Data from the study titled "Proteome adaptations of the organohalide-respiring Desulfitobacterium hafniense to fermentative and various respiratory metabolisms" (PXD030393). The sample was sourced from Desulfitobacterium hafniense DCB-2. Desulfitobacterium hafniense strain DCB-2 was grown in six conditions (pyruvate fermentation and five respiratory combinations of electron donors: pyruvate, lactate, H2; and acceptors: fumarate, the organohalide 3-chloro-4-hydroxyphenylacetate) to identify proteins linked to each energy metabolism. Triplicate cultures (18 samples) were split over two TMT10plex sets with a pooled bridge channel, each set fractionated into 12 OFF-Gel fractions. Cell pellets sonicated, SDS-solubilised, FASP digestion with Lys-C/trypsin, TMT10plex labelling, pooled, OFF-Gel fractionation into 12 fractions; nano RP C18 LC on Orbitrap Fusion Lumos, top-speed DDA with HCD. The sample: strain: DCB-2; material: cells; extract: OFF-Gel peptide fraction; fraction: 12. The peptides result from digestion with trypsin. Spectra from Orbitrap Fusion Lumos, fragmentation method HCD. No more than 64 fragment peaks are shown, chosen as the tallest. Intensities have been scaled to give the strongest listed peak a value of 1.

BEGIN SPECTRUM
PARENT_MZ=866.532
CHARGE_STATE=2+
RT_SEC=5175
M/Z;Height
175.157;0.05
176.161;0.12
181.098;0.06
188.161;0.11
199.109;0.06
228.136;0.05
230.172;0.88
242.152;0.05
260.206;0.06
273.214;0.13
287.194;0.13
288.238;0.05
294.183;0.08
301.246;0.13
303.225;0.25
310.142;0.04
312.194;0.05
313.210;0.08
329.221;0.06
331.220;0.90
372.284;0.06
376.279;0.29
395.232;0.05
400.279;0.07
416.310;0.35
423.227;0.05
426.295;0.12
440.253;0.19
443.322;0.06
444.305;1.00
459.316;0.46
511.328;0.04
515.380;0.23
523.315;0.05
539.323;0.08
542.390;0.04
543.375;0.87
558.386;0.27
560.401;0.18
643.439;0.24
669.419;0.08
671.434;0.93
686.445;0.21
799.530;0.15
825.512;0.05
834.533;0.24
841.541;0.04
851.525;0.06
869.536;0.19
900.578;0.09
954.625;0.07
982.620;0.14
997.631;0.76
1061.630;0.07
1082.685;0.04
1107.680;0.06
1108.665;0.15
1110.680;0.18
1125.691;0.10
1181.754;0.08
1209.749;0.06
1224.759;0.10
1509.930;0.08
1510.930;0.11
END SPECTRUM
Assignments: 444.305 [b2]; 671.434 [b4]; 331.220 [b1]; 230.172 [whole tag]; 543.375 [b3]; 997.631 [y7-CH4SO]; 459.316 [y2-CH4SO]; 416.310 [a2]; 376.279 [y1]; 558.386 [y3-CH4SO]; 303.225 [a1]; 834.533 [p-CH4SO(2+)]; 643.439 [a4]; 515.380 [a3]; 686.445 [y4-CH4SO]; 440.253 [int. QPTL]; 869.536 [b6]; 1110.680 [b8]; 799.530 [y5-CH4SO]; 982.620 [b7]; 426.295 [b2-H2O]; 1224.759 [y9-CH4SO]; 1125.691 [y8-CH4SO]; 900.578 [y6-CH4SO]; 294.183 [int. PTL-H2O]; 539.323 [int. PTLQV]; 1181.754 [a9]; 954.625 [a7]; 1061.630 [y7]; 1209.749 [b9]; 199.109 [int. PT]; 181.098 [int. PT-H2O]; 851.525 [b6-H2O]; 242.152 [int. LQ]; 312.194 [int. PTL]; 228.136 [int. VQ]; 523.315 [y2]; 841.541 [a6]; 1082.685 [a8]
Putative peptide: (tmt)-TIVQPTLQVM(ox)K(tmt) (prob. 99%)
Mods: a TMT 6/10/11-plex tag on the N-terminus, oxidation on M10 and a TMT 6/10/11-plex tag on K11 | Elemental formula: C72[13C]8H140N16[15N]2O21S | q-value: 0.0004 | Species: Desulfitobacterium hafniense